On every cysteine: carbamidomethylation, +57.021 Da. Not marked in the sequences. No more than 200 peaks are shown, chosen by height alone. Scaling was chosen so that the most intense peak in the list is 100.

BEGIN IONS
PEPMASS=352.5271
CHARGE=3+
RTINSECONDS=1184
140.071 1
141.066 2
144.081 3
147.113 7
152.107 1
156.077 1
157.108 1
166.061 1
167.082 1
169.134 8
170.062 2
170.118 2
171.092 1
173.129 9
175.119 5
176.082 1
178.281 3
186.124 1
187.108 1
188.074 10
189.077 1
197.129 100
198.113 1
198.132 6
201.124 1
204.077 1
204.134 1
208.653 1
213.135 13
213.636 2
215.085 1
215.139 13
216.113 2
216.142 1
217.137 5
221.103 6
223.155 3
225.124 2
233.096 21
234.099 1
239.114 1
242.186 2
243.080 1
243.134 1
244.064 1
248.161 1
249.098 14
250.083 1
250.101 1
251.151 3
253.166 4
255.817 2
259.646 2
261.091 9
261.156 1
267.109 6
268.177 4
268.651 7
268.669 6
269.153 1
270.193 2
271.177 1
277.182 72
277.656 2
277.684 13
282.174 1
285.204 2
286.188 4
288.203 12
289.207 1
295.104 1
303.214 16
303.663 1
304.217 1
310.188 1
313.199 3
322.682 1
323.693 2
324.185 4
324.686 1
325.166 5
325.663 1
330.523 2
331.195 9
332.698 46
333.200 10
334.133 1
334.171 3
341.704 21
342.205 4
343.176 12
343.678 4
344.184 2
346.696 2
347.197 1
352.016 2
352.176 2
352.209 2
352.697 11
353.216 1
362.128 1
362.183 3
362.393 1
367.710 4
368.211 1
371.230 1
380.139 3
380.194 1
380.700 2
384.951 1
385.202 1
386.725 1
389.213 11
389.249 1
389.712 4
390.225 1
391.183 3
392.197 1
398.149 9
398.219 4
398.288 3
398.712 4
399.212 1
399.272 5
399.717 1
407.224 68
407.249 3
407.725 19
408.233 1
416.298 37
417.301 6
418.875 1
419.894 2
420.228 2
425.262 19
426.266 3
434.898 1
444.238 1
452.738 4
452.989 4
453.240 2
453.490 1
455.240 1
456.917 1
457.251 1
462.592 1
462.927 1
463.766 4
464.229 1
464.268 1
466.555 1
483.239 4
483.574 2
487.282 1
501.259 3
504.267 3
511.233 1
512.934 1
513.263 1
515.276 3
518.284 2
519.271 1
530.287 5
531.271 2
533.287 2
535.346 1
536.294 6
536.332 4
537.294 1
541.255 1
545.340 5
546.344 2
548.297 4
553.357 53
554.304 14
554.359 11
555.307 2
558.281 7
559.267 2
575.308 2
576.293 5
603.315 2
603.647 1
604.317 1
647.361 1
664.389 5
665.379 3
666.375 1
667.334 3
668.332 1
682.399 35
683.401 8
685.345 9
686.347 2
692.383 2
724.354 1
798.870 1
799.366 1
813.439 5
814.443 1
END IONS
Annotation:
| m/z | ion |
|---|---|
| 147.113 | y1 +K |
| 303.214 | y2 +R |
| 416.298 | y3 +I |
| 208.653 | y3++ |
| 553.357 | y4 +H |
| 277.182 | y4++ |
| 682.399 | y5 +E |
| 341.704 | y5++ |
| 813.439 | y6 +M |
| 407.224 | y6++ |
| 463.766 | y7++ +I |
| 243.134 | b2 +EI |
| 285.204 | y2-H2O |
| 286.188 | y2-NH3 |
| 398.288 | y3-H2O |
| 399.272 | y3-NH3 |
| 535.346 | y4-H2O |
| 536.332 | y4-NH3 |
| 268.669 | y4-NH3++ |
| 664.389 | y5-H2O |
| 665.379 | y5-NH3 |
| 332.698 | y5-H2O++ |
| 398.219 | y6-H2O++ |
| 398.712 | y6-NH3++ |
| 225.124 | b2-H2O |
| 215.139 | a2 |
| 223.155 | internal HI-CO |
| 233.096 | internal ME-CO |
| 239.114 | internal EH-CO |
| 243.080 | internal ME-H2O |
| 249.098 | internal EH-H2O |
| 251.151 | internal HI |
| 261.091 | internal ME |
| 267.109 | internal EH |
| 270.193 | internal IR |
| 362.183 | internal EHI-H2O |
| 380.139 | internal MEH-H2O |
| 380.194 | internal EHI |
| 398.149 | internal MEH |
| 407.249 | internal HIR |
| 511.233 | internal IMEH |
| 536.294 | internal EHIR |
| 216.142 | a2 M+1 |
| 234.099 | internal ME-CO M+1 |
| 250.101 | internal EH-H2O M+1 |
| 277.684 | y4++ M+1 |
| 304.217 | y2 M+1 |
| 333.200 | y5-H2O++ M+1 |
| 342.205 | y5++ M+1 |
| 399.212 | y6-NH3++ M+1 |
| 407.725 | y6++ M+1 |
| 417.301 | y3 M+1 |
| 464.268 | y7++ M+1 |
| 537.294 | internal EHIR M+1 |
| 554.359 | y4 M+1 |
| 683.401 | y5 M+1 |
| 814.443 | y6 M+1 |
Proposed peptides: {"EIMEHIRK": 0.99}
Elemental formula: C45H78N14O13S; Calculated monoisotopic mass: 1054.5593 Da; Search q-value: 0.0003; Order taken from the database: none

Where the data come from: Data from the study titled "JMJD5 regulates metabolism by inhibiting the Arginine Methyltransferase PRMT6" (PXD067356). Species listed for the study: Homo sapiens and Mus musculus. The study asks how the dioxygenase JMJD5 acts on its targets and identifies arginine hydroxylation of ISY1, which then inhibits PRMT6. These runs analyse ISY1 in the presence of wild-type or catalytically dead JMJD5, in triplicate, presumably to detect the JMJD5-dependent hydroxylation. Cleavage enzyme: trypsin. The mass spectrometer used was Orbitrap Fusion Lumos, with HCD as the fragmentation method.